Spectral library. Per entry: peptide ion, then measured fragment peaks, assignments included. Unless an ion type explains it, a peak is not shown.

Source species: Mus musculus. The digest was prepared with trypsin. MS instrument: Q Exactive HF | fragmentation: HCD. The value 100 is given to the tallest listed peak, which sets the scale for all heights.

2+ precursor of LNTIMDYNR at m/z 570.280
112.087|13 [imm. R-NH3] 136.076|100 [imm. Y]
158.093|18 [y1-NH3] 175.119|77 [y1]
200.139|7 [a2] 211.108|25 [b2-NH3]
228.135|45 [b2] 272.136|19 [y2-NH3]
289.162|10 [y2] 311.171|34 [b3-H2O]
312.156|10 [b3-NH3] 329.183|18 [b3]
435.200|14 [y3-NH3] 452.226|79 [y3]
567.252|38 [y4] 698.294|94 [y5]
811.379|36 [y6] 912.426|42 [y7]
1026.469|11 [y8]
Conf.: very high

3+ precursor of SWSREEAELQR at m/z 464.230
112.087|10 [imm. R-NH3] 158.093|21 [y1-NH3]
159.092|38 [imm. W] 175.119|81 [y1]
246.124|84 [a2] 274.119|24 [b2]
286.151|17 [y2-NH3] 303.177|17 [y2]
416.262|46 [y3] 502.227|19 [int. SREE]
545.306|33 [y4] 550.279|10 [y9-H2O++]
559.284|100 [y9++] 616.342|28 [y5]
652.323|13 [y10++] 745.386|13 [y6]
775.337|10 [b6] 874.427|34 [y7]
Conf.: very high

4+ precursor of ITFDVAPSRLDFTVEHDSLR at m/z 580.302
110.072|18 [imm. H] 120.081|100 [imm. F]
141.103|11 [int. AP-CO] 169.097|12 [int. AP]
173.129|13 [int. TV-CO] 175.119|25 [y1]
187.108|22 [int. DV-CO] 187.144|29 [a2]
197.129|10 [b2-H2O] 201.124|8 [int. TV]
215.103|10 [int. DV] 215.139|15 [b2]
221.129|37 [int. TF-CO] 231.113|6 [int. TF-H2O]
235.108|13 [int. FD-CO] 249.124|11 [int. TF]
263.103|31 [int. FD] 314.164|9 [y5++]
362.171|7 [int. FDV] 364.150|15 [int. TFD]
375.236|43 [y3] 490.262|19 [y4]
552.279|6 [y9++] 569.305|11 [int. PSRLD]
627.322|31 [y5] 738.353|5 [y6-H2O]
756.365|22 [y6] 836.426|33 [y14++]
855.436|12 [y7] 871.946|16 [y15++]
921.480|11 [y16++] 956.479|6 [y8]
970.493|6 [b9-NH3] 978.993|11 [y17++]
1103.550|14 [y9]
Conf.: very high